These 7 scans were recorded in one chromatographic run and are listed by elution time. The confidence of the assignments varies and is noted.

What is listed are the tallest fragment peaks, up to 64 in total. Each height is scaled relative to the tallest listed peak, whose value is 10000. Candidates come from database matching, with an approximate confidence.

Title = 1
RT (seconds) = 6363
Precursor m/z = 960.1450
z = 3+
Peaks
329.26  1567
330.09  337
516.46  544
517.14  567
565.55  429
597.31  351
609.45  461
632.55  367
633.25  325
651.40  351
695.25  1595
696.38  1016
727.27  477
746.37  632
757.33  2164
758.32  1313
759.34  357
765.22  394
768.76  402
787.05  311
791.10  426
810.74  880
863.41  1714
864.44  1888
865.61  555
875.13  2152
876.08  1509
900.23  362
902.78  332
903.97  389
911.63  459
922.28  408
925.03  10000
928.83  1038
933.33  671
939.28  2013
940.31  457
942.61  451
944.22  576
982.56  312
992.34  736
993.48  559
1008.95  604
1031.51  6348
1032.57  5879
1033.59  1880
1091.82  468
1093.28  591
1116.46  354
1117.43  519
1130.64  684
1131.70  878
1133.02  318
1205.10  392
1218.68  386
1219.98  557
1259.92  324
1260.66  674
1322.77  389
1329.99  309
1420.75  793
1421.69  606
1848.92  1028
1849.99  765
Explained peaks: y(7) (695.25), y(9) (863.41), y(11) (1031.51), y(11)^2 (516.46), y(12) (1130.64), b(1) (329.26), b(5) (757.33), b(8) (1116.46), b(13)^2 (810.74), b(14)^2 (875.13), b(5) 13C (758.32)
Putative peptide: [+229.1629]-VPTTEPMMTSDAEEVPAPAPSPAPAR
How sure: probable, 90%
Elemental formula: C121[13C]4H201N30[15N]O42S2
Theoretical neutral mass: 2877.4091 Da
Organism: Paratrimastix pyriformis
Neutral mass: 2877.413 Da

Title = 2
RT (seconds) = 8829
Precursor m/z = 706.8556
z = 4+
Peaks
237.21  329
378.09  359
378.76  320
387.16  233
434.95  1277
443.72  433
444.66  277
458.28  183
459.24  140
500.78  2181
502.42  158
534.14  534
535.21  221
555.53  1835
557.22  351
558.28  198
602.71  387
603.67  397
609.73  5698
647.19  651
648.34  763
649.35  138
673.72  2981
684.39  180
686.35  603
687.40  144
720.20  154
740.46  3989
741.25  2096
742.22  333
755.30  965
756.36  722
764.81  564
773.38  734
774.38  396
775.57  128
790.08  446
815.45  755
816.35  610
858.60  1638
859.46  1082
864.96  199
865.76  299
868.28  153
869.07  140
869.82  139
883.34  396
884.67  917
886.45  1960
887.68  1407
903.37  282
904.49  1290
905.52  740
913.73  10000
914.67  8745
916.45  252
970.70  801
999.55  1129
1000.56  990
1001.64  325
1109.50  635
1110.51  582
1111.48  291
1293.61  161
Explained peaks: y(4) (534.14), y(7) (883.34), y(9) (1109.50), y(9)^2 (555.53), y(11)^2 (673.72), y(13)^2 (815.45), y(15)^2 (913.73), y(15)^3 (609.73), b(2) (458.28), b(3) (557.22), b(4) (686.35), b(5) (773.38), b(6) (886.45), b(7) (999.55), b(11)^2 (740.46), b(13)^2 (858.60), y(15)-H2O^2 (904.49), b(5)-H2O (755.30), y(4) 13C (535.21), b(4) 13C (687.40), b(5) 13C (774.38)
Putative peptide: [+229.1629]-EVVESLIPVFDVHPEYADVMER and a sodium ion in place of a proton (+21.982 Da), position not fixed by the fragments
How sure: probable, 90%
Neutral mass: 2823.393 Da

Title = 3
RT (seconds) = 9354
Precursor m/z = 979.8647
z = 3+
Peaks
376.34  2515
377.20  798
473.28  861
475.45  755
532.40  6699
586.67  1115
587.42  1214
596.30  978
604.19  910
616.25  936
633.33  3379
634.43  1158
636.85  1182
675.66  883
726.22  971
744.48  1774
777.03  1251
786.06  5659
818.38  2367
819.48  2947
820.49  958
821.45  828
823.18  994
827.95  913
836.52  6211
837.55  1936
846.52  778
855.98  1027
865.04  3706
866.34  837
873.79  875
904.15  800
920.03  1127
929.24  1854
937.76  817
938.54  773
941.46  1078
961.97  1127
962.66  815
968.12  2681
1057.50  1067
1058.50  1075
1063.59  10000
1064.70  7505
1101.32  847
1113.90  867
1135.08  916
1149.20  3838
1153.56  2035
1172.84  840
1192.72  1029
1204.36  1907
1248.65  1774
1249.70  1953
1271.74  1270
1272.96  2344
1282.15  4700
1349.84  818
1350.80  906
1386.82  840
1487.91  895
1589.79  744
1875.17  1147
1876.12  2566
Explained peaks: y(1) (376.34), y(2) (475.45), y(3) (532.40), y(4) (633.33), y(5) (819.48), y(7) (1063.59), y(8)^2 (596.30), y(9) (1248.65), y(10) (1349.84), y(11)^2 (726.22), b(5) (818.38), b(10) (1271.74), b(11) (1386.82), b(12) (1487.91), b(12)^2 (744.48), b(19)^2 (1153.56), b(22)^2 (1282.15), b(13)-H2O^2 (786.06), b(14)-H2O^2 (836.52), b(15)-H2O^2 (865.04), y(1) 13C (377.20), y(4) 13C (634.43), y(5) 13C (820.49), y(7) 13C (1064.70)
Putative peptide: [+229.1629]-LLTNFPADAVDTTTGQPFWTGVK[+229.1629]
How sure: secure, 99%
Elemental formula: C130[13C]8H211N29[15N]2O39
Theoretical neutral mass: 2936.5690 Da
Organism: Paratrimastix pyriformis
Neutral mass: 2936.572 Da
Specificity: one end was not made by the enzyme

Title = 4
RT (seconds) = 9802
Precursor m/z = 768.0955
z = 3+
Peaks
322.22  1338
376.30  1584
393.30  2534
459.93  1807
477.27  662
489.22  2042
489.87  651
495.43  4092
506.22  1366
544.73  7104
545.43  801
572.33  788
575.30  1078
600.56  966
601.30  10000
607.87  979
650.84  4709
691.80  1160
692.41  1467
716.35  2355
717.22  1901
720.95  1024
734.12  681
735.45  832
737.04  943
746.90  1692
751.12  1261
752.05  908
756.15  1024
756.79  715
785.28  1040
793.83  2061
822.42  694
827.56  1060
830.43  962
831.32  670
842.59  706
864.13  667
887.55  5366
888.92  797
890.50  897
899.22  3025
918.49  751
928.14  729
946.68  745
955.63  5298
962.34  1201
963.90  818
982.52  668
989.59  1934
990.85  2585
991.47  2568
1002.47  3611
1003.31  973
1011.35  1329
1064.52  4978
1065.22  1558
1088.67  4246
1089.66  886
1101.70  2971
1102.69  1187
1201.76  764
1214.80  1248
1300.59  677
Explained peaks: y(2) (322.22), y(3) (393.30), y(4) (506.22), y(6) (716.35), y(7) (830.43), y(8) (887.55), y(9) (1002.47), y(10) (1101.70), y(11) (1214.80), y(11)^2 (607.87), b(4) (692.41), b(6) (918.49), b(6)^2 (459.93), b(7) (989.59), b(7)^2 (495.43), b(8) (1088.67), b(9) (1201.76), b(9)^2 (601.30), b(10)^2 (650.84), b(12)^2 (737.04), b(13)^2 (793.83), b(14)^2 (842.59), b(15)^2 (899.22), b(16)^2 (955.63), b(18)^2 (1064.52), y(3)-NH3 (376.30), b(16)-H2O^2 (946.68), y(9) 13C (1003.31), b(8) 13C (1089.66), y(10) 13C (1102.69)
Putative peptide: [+229.1629]-SVFEPEAVIVDGNPLLAFR
How sure: secure, 99%
Elemental formula: C104[13C]4H169N24[15N]O30
Theoretical neutral mass: 2301.2572 Da
Organism: Paratrimastix pyriformis
Neutral mass: 2301.265 Da
Specificity: one end was not made by the enzyme

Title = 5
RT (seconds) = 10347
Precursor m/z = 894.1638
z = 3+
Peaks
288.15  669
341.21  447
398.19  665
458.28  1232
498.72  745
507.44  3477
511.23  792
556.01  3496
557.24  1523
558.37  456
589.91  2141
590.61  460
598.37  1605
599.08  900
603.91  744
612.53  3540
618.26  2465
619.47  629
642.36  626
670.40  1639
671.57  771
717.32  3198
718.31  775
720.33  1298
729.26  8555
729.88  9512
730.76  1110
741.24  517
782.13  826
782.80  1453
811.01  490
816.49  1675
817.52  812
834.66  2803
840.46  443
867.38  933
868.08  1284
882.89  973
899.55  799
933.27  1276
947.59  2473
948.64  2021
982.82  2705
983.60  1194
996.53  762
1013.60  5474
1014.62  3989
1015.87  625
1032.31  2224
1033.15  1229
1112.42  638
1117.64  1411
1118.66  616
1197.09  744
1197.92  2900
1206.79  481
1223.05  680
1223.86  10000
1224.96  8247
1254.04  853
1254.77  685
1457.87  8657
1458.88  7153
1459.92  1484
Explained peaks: y(2) (288.15), y(4) (458.28), y(5) (618.26), y(6) (717.32), y(7) (816.49), y(8) (947.59), y(10) (1117.64), y(13) (1457.87), y(13)^2 (729.88), y(15)^2 (834.66), b(4) (670.40), b(6) (899.55), b(7) (1013.60), b(7)^2 (507.44), b(8)^2 (556.01), b(9) (1223.86), b(9)^2 (612.53), b(12)^2 (782.80), b(13)^2 (811.01), b(14)^2 (867.38), b(15)^2 (933.27), b(16)^2 (982.82), b(17)^2 (1032.31), b(18)^2 (1112.42), b(20)^2 (1197.09), b(21)^2 (1254.04), b(7)-NH3 (996.53), b(9)-NH3 (1206.79), b(4) 13C (671.57), y(6) 13C (718.31), y(7) 13C (817.52), b(7) 13C (1014.62), y(10) 13C (1118.66), b(9) 13C (1224.96), y(13) 13C (1458.88)
Putative peptide: [+229.1629]-TLLLN[+0.9840]NNPIPNEGIMVVC[+57.0215]GLLR
How sure: uncertain, 50%
Other candidates: [+229.1629]-TLLLNN[+0.9840]NPIPNEGIMVVC[+57.0215]GLLR [uncertain, 40%]; [+229.1629]-TLLLNNN[+0.9840]PIPNEGIMVVC[+57.0215]GLLR [outside chance, 5%]
Too few site-determining ions to place the modification firmly.
Organism: Paratrimastix pyriformis
Neutral mass: 2679.470 Da

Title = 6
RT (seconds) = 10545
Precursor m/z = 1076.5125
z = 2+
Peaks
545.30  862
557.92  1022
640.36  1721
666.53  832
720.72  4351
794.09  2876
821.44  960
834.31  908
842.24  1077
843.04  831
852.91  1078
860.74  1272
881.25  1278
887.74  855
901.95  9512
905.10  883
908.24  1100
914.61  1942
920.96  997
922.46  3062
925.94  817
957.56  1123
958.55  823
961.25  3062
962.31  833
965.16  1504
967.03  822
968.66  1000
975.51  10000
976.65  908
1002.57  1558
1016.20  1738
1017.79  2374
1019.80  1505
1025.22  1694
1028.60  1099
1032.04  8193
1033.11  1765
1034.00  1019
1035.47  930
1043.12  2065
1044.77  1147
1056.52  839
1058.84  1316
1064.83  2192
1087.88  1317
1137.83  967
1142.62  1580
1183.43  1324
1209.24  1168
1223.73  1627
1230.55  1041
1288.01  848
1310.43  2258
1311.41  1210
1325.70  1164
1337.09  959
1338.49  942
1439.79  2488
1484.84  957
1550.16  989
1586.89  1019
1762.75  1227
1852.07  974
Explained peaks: y(7) (842.24), y(10) (1230.55), y(15) (1852.07), b(3) (545.30), b(5) (821.44), b(6) (922.46), b(7) (1019.80), b(10) (1439.79), b(11) (1586.89)
Putative peptide: [+229.1629]-APFEM[+15.9949]TPYQEFTDFLA
How sure: probable, 90%
Elemental formula: C98[13C]4H143N18[15N]O30S
Theoretical neutral mass: 2151.0073 Da
Organism: Paratrimastix pyriformis
Neutral mass: 2151.010 Da
Specificity: one end was not made by the enzyme

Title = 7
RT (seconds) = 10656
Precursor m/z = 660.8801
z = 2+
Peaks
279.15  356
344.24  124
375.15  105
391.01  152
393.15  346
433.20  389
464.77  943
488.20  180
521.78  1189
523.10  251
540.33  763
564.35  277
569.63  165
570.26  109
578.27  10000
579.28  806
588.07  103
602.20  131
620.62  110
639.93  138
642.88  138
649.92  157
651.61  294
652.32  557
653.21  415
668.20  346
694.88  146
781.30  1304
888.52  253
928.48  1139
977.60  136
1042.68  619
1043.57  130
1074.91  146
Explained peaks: y(2) (279.15), y(3) (393.15), b(4) (668.20), b(6) (928.48), b(7) (1042.68), y(6) or b(5) (781.30), b(7) 13C (1043.57)
Putative peptide: [+229.1629]-NPVQLFNLF
How sure: probable, 95%
Elemental formula: C61[13C]4H98N13[15N]O15
Theoretical neutral mass: 1319.7441 Da
Organism: Paratrimastix pyriformis
Neutral mass: 1319.746 Da
Specificity: one end was not made by the enzyme

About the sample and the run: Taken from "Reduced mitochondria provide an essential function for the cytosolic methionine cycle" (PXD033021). Origin (species): Paratrimastix pyriformis. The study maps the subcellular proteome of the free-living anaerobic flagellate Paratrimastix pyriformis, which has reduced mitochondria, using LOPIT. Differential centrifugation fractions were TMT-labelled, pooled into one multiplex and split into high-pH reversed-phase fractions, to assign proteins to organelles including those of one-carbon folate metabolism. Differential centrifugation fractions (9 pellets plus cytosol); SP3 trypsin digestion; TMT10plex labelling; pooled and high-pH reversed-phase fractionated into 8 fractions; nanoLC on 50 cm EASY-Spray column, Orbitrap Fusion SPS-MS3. The sample: material: cells; tmt channels: differential centrifugation subcellular fractions (LOPIT). Digestion: trypsin. Mass spectrometer Orbitrap Fusion, fragmentation CID. Fragment tolerance: 0.5 m/z.